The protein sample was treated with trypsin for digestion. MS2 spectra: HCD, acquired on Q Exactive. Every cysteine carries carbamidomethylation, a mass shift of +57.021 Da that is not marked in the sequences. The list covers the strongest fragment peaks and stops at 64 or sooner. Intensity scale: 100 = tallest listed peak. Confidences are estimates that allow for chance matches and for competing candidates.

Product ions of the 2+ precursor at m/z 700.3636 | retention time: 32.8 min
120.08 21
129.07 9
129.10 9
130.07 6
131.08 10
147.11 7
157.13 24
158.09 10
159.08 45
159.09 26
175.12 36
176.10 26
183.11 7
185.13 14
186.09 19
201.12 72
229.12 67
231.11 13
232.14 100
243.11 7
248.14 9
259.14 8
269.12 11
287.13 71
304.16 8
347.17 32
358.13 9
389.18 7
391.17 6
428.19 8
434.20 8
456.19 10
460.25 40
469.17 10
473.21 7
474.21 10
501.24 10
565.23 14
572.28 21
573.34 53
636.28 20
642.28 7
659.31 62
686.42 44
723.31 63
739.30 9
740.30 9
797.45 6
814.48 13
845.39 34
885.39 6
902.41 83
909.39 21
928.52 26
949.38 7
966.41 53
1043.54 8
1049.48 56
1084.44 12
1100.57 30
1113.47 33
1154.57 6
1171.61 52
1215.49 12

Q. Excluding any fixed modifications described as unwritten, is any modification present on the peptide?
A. No.

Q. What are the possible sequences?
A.
1. VEAGDNQLLLDGR: confident, 99%

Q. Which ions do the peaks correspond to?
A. 175.12 = y1 | 232.14 = y2 | 347.17 = y3 | 460.25 = y4 | 573.34 = y5 | 686.42 = y6 | 814.48 = y7 | 928.52 = y8 | 1043.54 = y9 | 1100.57 = y10 | 1171.61 = y11 | 229.12 = b2 | 158.09 = y1-NH3 | 797.45 = y7-NH3 | 1154.57 = y11-NH3 | 201.12 = a2 | 358.13 = internal DNQ

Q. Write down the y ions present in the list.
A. y1, y2, y3, y4, y5, y6, y7, y8, y9, y10 and y11.

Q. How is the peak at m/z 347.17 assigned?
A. The peak at m/z 347.17 is the ion y3, which here means the last 3 residues (DGR), charge 1+.